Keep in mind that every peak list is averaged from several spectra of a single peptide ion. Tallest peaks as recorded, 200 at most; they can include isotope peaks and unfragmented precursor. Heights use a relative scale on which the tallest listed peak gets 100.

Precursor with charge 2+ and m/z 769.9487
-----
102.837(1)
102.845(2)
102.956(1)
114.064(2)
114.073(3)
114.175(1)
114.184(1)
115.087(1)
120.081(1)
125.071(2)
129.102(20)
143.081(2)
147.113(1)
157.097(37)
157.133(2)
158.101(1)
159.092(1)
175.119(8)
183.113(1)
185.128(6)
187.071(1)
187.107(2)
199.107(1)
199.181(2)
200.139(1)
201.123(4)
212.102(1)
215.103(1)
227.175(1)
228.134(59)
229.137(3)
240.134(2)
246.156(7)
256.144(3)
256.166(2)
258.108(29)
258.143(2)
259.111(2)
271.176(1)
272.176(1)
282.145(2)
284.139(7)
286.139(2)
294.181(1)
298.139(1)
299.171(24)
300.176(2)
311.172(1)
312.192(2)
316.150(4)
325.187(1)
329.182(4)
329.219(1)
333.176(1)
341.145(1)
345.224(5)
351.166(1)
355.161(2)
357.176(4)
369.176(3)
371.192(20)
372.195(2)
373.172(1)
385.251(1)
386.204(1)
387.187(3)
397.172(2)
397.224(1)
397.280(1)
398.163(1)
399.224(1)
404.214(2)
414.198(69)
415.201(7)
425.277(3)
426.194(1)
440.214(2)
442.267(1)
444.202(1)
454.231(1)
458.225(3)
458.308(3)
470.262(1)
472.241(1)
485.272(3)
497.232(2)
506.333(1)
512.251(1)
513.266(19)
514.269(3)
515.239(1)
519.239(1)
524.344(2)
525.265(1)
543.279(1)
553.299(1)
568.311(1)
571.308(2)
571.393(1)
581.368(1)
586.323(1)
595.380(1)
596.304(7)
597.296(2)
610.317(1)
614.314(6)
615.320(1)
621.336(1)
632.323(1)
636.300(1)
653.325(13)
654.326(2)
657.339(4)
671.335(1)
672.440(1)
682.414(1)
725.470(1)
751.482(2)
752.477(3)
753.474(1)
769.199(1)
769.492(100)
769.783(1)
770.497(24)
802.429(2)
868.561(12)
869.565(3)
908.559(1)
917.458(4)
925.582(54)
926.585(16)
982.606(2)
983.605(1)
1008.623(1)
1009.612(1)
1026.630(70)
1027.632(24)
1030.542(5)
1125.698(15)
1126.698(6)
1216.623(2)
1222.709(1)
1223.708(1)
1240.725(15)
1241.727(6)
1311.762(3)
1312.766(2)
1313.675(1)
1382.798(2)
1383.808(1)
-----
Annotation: 175.12 y1, 246.16 y2, 345.22 y3, 458.31 y4, 571.39 y5, 672.44 y6, 385.25 y7++, 868.56 y8, 925.58 y9, 1026.63 y10, 1125.70 y11, 1240.73 y12, 1311.76 y13, 1382.80 y14, 157.10 b1, 228.13 b2, 299.17 b3, 414.20 b4, 513.27 b5, 614.31 b6, 671.34 b7, 751.48 y7-H2O, 908.56 y9-NH3, 1008.62 y10-H2O, 1009.61 y10-NH3, 1222.71 y12-H2O, 596.30 b6-H2O, 653.33 b7-H2O, 129.10 a1, 200.14 a2, 271.18 a3, 386.20 a4, 485.27 a5, 586.32 a6, 115.09 int. AA-CO, 143.08 int. AA, 183.11 int. VT-H2O, 187.07 int. AD, 187.11 int. DV-CO, 199.11 int. PT, 199.18 int. LL-CO, 201.12 int. VT, 215.10 int. DV, 227.18 int. LL, 240.13 int. VTG-H2O, 258.11 int. AAD, 258.14 int. VTG, 286.14 int. ADV, 294.18 int. PTL-H2O, 298.14 int. DVT-H2O, 312.19 int. PTL, 316.15 int. DVT, 357.18 int. AADV, 373.17 int. DVTG, 387.19 int. ADVT, 397.28 int. LLVA, 425.28 int. PTLL, 524.34 int. PTLLV, 595.38 int. PTLLVA, 158.10 b1 iso1, 229.14 b2 iso1, 259.11 int. AAD iso1, 300.18 b3 iso1, 415.20 b4 iso1, 514.27 b5 iso1, 615.32 b6 iso1, 654.33 b7-H2O iso1, 869.57 y8 iso1, 926.59 y9 iso1, 1027.63 y10 iso1, 1126.70 y11 iso1, 1223.71 y12-H2O iso1, 1241.73 y12 iso1, 1312.77 y13 iso1, 1383.81 y14 iso1
Possible peptides:
* (+43.01)-LAADVTGVPTLLVAR 99%
PTMs: carbamylation on the N-terminus
Elemental formula: C68H119N19O21
Matched intensity: 71%
Bonds covered: 14 of 14
From protein: Isocitrate lyase (aceA, P0A9G6)
Position in protein: 218-232
Protein's organism: Escherichia coli
Order taken from the database: none

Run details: Source organism: Escherichia coli. Fragmentation was carried out by HCD.